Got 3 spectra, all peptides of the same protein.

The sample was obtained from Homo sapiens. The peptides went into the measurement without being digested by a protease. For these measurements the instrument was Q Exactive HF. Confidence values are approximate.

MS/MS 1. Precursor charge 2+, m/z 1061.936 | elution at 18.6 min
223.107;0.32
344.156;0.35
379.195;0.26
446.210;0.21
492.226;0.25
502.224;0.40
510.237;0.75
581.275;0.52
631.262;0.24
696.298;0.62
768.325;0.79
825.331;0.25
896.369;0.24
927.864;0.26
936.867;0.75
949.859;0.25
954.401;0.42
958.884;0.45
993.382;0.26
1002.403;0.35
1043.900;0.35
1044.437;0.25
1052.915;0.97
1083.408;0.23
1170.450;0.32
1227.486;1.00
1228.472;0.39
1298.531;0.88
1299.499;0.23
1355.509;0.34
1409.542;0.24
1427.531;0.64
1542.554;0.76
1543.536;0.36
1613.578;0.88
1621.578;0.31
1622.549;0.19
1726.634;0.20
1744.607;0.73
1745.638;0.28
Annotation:
223.107,a2
344.156,y3
379.195,b3
492.226,b4-H2O
502.224,y5
510.237,b4
581.275,b5
631.262,y6
696.298,b6
768.325,y7
825.331,b7
896.369,b8
927.864,y18-H2O++
954.401,y9
958.884,b18++
993.382,b19-H2O++
1002.403,b19++
1052.915,p-H2O++
1170.450,y11
1227.486,y12
1298.531,y13
1409.542,y14-H2O
1726.634,y17-H2O
Candidate: SYKMADEAGSEADHEGTHST
Reliability: secure

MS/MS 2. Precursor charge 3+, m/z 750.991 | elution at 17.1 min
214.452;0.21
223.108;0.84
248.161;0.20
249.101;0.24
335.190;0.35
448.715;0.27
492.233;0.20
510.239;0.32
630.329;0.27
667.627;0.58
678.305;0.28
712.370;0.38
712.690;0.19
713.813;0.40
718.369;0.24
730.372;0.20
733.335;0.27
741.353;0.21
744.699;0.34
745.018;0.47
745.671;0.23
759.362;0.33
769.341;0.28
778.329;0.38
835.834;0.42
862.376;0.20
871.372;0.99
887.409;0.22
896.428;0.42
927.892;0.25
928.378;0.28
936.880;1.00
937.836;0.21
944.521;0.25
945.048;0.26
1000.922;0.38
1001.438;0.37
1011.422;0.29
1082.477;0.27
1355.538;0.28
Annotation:
223.108,a2
248.161,y2
335.190,y3
448.715,y8++
492.233,b4-H2O
510.239,b4
630.329,y6
667.627,y19+++
678.305,y13++
713.813,y14++
741.353,y7-H2O
759.362,y7
769.341,y15-H2O++
778.329,y15++
835.834,y16++
862.376,y17-H2O++
871.372,y17++
896.428,y8
927.892,y18-H2O++
928.378,y18-NH3++
936.880,y18++
1000.922,y19++
1082.477,y10
1355.538,b13
Candidate: SYKMADEAGSEADHEGTHSTK
Reliability: secure

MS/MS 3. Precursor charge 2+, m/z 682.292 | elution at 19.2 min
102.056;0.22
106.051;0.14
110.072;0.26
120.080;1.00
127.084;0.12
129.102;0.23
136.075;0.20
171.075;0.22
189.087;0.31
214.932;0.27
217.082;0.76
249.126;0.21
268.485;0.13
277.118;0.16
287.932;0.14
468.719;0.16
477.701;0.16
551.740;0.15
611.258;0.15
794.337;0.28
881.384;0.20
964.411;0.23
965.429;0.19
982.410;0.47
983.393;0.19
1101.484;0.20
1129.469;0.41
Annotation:
102.056,imm E
106.051,y1
120.080,imm F
136.075,imm Y
171.075,b2-H2O
189.087,b2
217.082,y2-H2O
277.118,internal-FE
794.337,b7
881.384,b8
964.411,b9-H2O
982.410,b9
1129.469,b10
Candidate: TSYNRGDSTFES
Reliability: secure

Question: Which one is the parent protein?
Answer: Fibrinogen alpha chain (FGA, P02671).

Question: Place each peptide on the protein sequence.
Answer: TSYNRGDSTFES (587-598), SYKMADEAGSEADHEGTHST (600-619), SYKMADEAGSEADHEGTHSTK (600-620).

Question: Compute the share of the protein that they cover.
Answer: 33/866 residues (4%).